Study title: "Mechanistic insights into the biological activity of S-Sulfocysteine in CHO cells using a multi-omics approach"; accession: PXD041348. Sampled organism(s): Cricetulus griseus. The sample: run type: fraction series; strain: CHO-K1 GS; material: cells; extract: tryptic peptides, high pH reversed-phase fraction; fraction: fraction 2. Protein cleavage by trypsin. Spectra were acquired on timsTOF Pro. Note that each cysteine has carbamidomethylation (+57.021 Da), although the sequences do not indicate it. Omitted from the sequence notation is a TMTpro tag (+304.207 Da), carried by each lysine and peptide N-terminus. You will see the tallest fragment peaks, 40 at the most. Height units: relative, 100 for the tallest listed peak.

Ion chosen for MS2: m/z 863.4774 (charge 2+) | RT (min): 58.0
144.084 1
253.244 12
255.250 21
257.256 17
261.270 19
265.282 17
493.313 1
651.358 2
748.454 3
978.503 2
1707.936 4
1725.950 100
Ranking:
- STASPTEPAEK	60%
- other	40%
Measured neutral mass: 1724.940 Da
Annotated peaks: y4 (748.45), b4 (651.36), b7 (978.50), precursor (1725.95)